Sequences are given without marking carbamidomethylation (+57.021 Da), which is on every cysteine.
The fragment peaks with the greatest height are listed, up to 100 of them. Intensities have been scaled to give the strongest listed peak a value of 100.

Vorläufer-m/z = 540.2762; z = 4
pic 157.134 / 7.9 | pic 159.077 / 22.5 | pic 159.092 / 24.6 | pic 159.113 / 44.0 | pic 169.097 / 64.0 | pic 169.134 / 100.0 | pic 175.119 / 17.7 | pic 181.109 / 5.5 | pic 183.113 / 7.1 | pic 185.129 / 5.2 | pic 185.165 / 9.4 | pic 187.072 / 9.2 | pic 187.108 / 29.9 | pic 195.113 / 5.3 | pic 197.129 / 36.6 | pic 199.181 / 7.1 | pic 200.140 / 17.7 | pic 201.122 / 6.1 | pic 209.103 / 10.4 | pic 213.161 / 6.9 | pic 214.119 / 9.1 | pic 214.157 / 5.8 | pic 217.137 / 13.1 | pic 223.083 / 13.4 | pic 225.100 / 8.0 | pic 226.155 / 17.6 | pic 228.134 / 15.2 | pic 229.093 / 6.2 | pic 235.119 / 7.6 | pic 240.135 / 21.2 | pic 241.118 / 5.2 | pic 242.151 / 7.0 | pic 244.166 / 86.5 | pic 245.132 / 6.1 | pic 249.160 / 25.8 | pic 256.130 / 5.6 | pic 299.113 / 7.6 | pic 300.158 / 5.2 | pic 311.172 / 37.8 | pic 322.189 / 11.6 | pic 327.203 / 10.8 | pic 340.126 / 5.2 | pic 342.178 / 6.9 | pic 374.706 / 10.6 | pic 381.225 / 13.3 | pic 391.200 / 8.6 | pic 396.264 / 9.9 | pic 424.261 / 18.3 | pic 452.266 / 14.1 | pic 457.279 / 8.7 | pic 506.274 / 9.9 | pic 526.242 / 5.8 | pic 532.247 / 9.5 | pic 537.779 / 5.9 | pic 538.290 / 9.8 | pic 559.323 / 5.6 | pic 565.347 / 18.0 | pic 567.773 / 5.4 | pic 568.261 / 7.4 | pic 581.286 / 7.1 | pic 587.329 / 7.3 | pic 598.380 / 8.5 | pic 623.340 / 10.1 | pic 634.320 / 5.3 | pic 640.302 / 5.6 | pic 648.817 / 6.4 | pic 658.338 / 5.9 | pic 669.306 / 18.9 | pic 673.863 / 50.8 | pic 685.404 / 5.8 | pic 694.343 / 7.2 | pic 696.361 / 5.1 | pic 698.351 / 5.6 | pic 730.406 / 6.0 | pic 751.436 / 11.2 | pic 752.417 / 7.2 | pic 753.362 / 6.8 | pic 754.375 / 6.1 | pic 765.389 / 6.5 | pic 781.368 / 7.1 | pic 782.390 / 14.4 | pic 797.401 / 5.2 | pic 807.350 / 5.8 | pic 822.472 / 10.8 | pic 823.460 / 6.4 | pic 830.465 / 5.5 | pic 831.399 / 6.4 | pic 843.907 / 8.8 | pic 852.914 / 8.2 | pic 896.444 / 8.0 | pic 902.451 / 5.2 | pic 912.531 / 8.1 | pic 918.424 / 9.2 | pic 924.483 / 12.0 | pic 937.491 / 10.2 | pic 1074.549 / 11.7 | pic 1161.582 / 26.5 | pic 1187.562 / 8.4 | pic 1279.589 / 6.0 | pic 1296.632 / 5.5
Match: VSAPVNLYH[Oxidation]SHDAWLAHPK [moderate]
Precursor neutral mass: 2157.076 Da
Fragment ions: 159.092 = immonium W | 159.113 = a2 | 169.097 = b2-18 | 187.108 = b2 | 226.155 = y2-18 | 240.135 = b3-18 | 244.166 = y2 | 256.130 = int SAP | 311.172 = int PVN | 322.189 = int LAH | 327.203 = int VNL | 340.126 = int SHD | 381.225 = y3 | 391.200 = int NLY | 452.266 = y4 | 537.779 = y9(2+) | 565.347 = y5 | 634.320 = y16(3+) | 648.817 = y11-18(2+) | 843.907 = y14-18(2+) | 852.914 = y14(2+) | 902.451 = y15(2+) | 937.491 = y8 | 1074.549 = y9 | 1161.582 = y10 | 1296.632 = y11-18

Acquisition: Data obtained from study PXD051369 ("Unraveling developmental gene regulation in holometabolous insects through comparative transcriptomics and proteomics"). The biological source of the sample is Bombyx mori. Recorded for this sample: material: whole animal; time: egg, freshly laid (white); stage: egg. Peptides were produced with trypsin as the protease. MS instrument: Orbitrap Exploris 480 | fragmentation: HCD.